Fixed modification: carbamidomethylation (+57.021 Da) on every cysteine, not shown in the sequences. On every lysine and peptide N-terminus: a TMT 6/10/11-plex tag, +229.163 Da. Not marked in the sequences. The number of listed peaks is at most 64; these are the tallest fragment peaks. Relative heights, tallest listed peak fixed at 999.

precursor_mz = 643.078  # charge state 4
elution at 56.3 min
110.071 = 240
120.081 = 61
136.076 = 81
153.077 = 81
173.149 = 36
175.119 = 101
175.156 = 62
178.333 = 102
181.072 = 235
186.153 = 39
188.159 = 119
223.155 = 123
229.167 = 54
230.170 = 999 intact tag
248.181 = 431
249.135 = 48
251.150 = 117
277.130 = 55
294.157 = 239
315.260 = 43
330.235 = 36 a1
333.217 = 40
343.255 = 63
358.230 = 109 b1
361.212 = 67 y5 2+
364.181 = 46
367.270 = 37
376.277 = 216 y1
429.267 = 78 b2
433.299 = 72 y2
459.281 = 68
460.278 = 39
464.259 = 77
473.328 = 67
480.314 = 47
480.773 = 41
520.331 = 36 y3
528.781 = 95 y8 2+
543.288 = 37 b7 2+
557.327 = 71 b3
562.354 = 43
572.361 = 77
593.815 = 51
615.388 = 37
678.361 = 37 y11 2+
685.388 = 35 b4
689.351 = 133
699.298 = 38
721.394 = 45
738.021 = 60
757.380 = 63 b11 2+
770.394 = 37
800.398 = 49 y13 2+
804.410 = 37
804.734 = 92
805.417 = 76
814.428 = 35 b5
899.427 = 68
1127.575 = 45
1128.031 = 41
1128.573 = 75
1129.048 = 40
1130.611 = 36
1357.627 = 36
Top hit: QAQQERDELADEIANSSGK with a sodium ion in place of a proton (+21.982 Da); the site is not settled
Assignment confidence: 0.90
Other contenders: none
Protein match: Myosin-9 (MYH9, P35579)
Species: Homo sapiens
Measured neutral mass: 2568.283 Da

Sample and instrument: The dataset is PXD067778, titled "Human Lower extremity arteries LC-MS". The sample was prepared from Homo sapiens. The sample: material: lower extremity artery. The digestion used trypsin. Which instrument and fragmentation? TripleTOF 5600 and HCD.